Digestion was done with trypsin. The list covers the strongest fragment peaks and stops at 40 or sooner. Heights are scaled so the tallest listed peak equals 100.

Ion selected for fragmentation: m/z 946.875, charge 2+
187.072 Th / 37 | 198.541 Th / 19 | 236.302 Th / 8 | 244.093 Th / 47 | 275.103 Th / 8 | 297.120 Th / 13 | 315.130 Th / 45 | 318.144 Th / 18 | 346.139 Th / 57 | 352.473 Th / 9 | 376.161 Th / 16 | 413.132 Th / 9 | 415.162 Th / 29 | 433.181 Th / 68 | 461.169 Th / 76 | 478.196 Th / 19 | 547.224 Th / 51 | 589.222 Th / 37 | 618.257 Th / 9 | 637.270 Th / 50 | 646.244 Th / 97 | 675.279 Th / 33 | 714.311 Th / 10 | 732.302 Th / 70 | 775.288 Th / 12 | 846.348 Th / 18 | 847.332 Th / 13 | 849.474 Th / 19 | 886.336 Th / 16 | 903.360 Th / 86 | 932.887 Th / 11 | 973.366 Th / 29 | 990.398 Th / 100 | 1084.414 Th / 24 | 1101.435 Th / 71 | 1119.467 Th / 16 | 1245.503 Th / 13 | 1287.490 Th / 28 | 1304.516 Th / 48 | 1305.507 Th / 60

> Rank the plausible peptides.
(-17.03)-QYADQGEQSGNGGANGGHY
Posterior probability: 99%

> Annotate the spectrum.
internal AD 187.072
internal DQ 244.093
b2 275.103
internal ADQ 315.130
a3 318.144
b3 346.139
y3 376.161
y9-17^2+ 415.162
y4 433.181
b4 461.169
y5 547.224
b5 589.222
y6 618.257
b6 646.244
y7 675.279
y8 732.302
b7 775.288
y9 846.348
b18-18^2+ 847.332
b8 903.360
b9-17 973.366
y12-17 1101.435
y14-17 1287.490
y14 1304.516

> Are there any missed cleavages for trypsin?
Missed sites: 0.